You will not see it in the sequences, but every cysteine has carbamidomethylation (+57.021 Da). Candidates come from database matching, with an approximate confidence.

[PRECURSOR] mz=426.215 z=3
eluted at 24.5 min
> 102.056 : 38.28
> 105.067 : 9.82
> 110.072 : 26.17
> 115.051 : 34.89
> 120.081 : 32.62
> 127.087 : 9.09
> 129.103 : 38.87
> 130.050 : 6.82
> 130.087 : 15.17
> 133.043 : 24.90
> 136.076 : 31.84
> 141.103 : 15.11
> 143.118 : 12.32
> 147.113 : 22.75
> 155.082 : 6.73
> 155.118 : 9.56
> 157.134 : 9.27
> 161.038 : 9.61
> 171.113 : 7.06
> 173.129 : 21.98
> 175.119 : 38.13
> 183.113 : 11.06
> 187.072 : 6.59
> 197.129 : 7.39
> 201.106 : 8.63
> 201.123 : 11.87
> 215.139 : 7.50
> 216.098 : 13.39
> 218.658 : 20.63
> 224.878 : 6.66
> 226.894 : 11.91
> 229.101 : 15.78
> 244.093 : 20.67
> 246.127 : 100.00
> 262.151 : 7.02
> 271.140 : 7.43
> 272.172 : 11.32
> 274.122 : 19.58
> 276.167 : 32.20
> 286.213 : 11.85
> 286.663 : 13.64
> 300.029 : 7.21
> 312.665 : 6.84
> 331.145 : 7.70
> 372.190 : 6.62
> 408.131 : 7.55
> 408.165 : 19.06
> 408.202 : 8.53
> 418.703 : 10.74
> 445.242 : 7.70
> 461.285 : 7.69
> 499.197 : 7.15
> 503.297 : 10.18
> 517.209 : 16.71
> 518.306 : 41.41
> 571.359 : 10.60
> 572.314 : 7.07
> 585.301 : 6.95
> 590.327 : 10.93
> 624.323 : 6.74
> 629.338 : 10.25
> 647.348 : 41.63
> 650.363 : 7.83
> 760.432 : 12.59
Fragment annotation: y1 +R = 175.119, y2 +T = 276.167, y3 +K[GG] = 518.306, y4 +E = 647.348, y5 +I = 760.432, y6++ +E = 445.242, b2 +CI = 274.122, b3 +G = 331.145, b5 +GE = 517.209, y4-H2O = 629.338, b5-H2O = 499.197, a1 = 133.043, a2 = 246.127, int GGE = 244.093, Imm-E = 102.056
Ranked matches:
* CIGGEIEK[GG]TR (99%)
Mods: a diglycine remnant of ubiquitin on K8; Elemental formula: C51H89N17O19S; Intensity explained: 40%; Taxon: Homo sapiens; Order not fixed by the main ion series: C1-I2

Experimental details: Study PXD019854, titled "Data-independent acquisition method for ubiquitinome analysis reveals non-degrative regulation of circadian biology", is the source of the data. The sample analysed here came from Homo sapiens. enzyme=trypsin. Spectra were recorded on Q Exactive using HCD fragmentation.